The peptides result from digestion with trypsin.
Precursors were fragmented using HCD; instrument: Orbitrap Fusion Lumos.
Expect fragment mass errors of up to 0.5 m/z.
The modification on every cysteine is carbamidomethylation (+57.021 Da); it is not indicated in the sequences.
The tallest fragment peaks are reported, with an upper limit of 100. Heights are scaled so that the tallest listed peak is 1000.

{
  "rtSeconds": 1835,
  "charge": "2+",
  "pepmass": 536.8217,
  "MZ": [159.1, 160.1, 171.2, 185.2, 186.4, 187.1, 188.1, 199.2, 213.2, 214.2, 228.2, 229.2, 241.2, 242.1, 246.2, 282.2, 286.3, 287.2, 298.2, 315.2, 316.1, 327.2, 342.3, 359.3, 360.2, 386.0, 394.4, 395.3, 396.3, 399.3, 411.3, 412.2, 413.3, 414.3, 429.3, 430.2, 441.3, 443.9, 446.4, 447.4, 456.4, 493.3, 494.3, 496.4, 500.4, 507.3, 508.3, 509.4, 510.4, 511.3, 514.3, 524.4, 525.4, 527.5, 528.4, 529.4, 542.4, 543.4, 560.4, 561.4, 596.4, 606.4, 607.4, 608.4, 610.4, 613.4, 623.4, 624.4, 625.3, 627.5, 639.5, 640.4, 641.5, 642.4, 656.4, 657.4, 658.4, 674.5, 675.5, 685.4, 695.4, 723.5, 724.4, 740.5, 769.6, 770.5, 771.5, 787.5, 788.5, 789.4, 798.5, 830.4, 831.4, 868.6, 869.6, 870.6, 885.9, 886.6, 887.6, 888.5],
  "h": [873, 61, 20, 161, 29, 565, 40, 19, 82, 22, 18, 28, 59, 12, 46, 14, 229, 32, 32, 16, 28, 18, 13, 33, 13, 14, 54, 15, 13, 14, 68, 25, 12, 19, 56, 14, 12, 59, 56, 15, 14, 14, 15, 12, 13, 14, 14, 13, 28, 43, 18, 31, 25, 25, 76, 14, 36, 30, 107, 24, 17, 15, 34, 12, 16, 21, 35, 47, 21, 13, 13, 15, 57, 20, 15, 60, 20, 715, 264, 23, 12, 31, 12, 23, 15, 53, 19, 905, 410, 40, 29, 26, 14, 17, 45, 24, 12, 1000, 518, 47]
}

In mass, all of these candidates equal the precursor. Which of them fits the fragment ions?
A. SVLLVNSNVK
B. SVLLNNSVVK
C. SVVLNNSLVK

Answer: C

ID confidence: secure, 99%
Assigned peaks: 159.1 [a(2)], 187.1 [b(2)], 229.2 [y(2)-17], 246.2 [y(2)], 286.3 [b(3)], 359.3 [y(3)], 446.4 [y(4)], 447.4 [y(4) M+1], 542.4 [y(5)-18], 560.4 [y(5)], 561.4 [y(5) M+1], 657.4 [y(6)-17], 658.4 [y(6)-17 M+1], 674.5 [y(6)], 675.5 [y(6) M+1], 770.5 [y(7)-17], 771.5 [y(7)-17 M+1], 787.5 [y(7)], 788.5 [y(7) M+1], 869.6 [y(8)-17], 870.6 [y(8)-17 M+1], 886.6 [y(8)], 887.6 [y(8) M+1]